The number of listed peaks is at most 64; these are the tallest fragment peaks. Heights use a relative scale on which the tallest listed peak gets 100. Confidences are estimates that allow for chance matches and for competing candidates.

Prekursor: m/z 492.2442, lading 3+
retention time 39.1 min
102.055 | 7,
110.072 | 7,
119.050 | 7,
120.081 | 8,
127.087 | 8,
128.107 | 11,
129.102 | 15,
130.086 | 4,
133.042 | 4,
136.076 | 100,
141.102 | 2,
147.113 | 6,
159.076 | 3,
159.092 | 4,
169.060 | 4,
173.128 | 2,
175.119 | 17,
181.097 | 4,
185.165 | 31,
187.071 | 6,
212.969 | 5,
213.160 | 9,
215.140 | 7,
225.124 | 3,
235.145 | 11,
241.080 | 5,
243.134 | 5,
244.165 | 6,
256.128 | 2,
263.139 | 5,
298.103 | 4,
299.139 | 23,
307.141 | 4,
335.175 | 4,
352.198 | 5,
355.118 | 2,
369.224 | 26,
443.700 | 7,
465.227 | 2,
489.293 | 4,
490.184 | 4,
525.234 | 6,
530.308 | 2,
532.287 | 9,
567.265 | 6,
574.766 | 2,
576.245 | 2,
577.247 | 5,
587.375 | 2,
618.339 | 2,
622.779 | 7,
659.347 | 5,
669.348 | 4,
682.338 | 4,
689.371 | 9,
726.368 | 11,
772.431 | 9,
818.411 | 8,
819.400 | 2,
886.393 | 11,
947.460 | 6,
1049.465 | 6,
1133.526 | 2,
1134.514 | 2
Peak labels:
102.055	immonium E
129.102	y1-H2O+
130.086	y1-NH3+
147.113	y1+
159.092	immonium W
185.165	a2+
213.160	b2+
465.227	y7-H2O++
489.293	y3+
567.265	y9++
618.339	y4+
622.779	y10-H2O++
689.371	y5+
818.411	y6+
947.460	y7+
1133.526	y9+
Top hit: VLEGEEEAERWK (confidence 99%)
Modifications: none; Intensity explained: 24%; Bonds covered: 8 of 11; Neutral mass: 1473.711 Da
Probably mixed in: YYVYC(+57.02)GHYPPR/3 at m/z 492.22, with y1+ 175.119, y3+ 369.224, y4+ 532.287, y5+ 669.348, y6+ 726.368, y7+ 886.393, y8+ 1049.465

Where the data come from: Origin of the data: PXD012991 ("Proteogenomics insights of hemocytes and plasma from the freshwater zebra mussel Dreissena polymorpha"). Sample: Dreissena polymorpha. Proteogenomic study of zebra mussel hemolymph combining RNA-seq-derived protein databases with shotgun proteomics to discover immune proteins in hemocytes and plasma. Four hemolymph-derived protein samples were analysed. Cleavage enzyme: trypsin. Instrument | Q Exactive.